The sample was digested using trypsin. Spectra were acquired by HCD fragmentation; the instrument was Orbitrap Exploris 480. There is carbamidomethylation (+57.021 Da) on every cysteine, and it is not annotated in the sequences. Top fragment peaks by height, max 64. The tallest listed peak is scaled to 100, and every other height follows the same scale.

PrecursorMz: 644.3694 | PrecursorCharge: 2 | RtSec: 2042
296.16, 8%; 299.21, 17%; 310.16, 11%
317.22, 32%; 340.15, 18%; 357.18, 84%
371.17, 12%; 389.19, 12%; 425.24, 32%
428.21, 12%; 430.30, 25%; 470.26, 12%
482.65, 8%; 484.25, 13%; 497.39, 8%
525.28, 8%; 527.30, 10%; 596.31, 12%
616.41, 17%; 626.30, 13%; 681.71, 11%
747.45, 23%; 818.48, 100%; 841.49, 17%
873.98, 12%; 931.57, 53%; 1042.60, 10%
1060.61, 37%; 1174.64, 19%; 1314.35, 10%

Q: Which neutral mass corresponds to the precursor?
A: The value is 1286.724 Da, the product of (m/z − 1.00728) and 2.

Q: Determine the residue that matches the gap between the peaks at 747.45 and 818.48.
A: The gap is 71.03, which matches alanine (A), residue mass 71.04.

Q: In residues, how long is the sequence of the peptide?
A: Residues: 12.

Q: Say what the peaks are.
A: 317.22 y3, 430.30 y4, 616.41 y6, 747.45 y7, 818.48 y8, 931.57 y9, 1060.61 y10, 1174.64 y11, 357.18 b3, 470.26 b4, 299.21 y3-H2O, 1042.60 y10-H2O, 340.15 b3-NH3, 389.19 int. AMSV, 428.21 int. NEIA

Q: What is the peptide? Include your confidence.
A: {"LNEIAMSVIGKI": "very high, 99%"}

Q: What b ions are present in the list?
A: b3 and b4.

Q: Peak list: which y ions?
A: y3, y4, y6, y7, y8, y9, y10 and y11.